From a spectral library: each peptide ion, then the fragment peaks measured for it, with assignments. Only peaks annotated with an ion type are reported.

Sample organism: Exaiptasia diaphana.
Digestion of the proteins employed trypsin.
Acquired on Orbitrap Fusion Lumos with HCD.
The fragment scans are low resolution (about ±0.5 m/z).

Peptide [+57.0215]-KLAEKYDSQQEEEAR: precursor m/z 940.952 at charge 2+
1254.63 = 999 y10; 186.18 = 998 b1; 976.53 = 941 y8; 1091.52 = 715 y9; 932.26 = 571 p-H2O²⁺; 1255.62 = 491 y10 M+1
1382.74 = 385 y11; 977.54 = 362 y8 M+1; 848.64 = 315 y14²⁺; 246.20 = 315 y2; 905.55 = 292 b7; 1092.52 = 279 y9 M+1
175.20 = 240 y1; 271.32 = 224 a2; 1582.83 = 220 y13; 627.43 = 199 b5; 504.37 = 192 y4; 761.39 = 189 y6
1583.79 = 182 y13 M+1; 1383.72 = 168 y11 M+1; 299.33 = 165 b2; 889.50 = 165 y7; 375.25 = 161 y3; 499.37 = 155 b4
633.37 = 139 y5; 790.53 = 137 b6; 906.57 = 137 b7 M+1; 1511.81 = 131 y12; 691.80 = 124 y11²⁺; 281.29 = 123 b2-H2O
772.44 = 119 b6-H2O
Confidence: high

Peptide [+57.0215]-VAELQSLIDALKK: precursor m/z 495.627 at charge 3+
129.13 = 999 a1 or y1-H2O; 687.51 = 461 y6; 357.23 = 409 b3; 574.41 = 369 y5; 887.61 = 346 y8; 200.17 = 252 a2
888.62 = 225 y8 M+1; 470.32 = 206 b4; 459.39 = 171 y4; 688.50 = 166 y6 M+1; 228.18 = 165 b2; 275.22 = 155 y2
667.40 = 141 b6-H2O; 685.45 = 124 b6; 800.63 = 119 y7; 665.18 = 117 y12²⁺; 575.47 = 115 y5 M+1; 147.13 = 110 y1
1015.67 = 108 y9; 598.42 = 96 b5; 565.05 = 92 y10²⁺; 620.59 = 92 y11-H2O²⁺; 629.65 = 84 y11²⁺; 344.30 = 80 y6²⁺
334.32 = 77 b6-H2O²⁺; 329.25 = 73 a3; 358.21 = 73 b3 M+1; 388.33 = 71 y3; 460.33 = 68 y4 M+1; 471.31 = 68 b4 M+1
668.46 = 64 b6-H2O M+1
Confidence: high

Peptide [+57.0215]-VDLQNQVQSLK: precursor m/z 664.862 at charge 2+
129.18 = 999 a1; 272.18 = 554 b2; 816.50 = 322 y7; 244.18 = 235 a2; 1057.69 = 206 y9; 944.61 = 200 y8
147.12 = 195 y1; 1172.64 = 188 y10; 475.32 = 158 y4; 347.31 = 156 y3; 574.44 = 144 y5; 242.15 = 143 y2-H2O
817.44 = 136 y7 M+1; 927.55 = 122 y8-NH3; 385.25 = 112 b3; 1173.70 = 112 y10 M+1; 260.24 = 111 y2; 599.32 = 101 a5
513.22 = 99 b4; 702.49 = 96 y6; 1058.64 = 96 y9 M+1; 157.02 = 95 b1; 945.55 = 90 y8 M+1; 458.31 = 86 y4-NH3
928.55 = 84 y8-NH3 M+1; 655.37 = 79 p-H2O²⁺
Confidence: high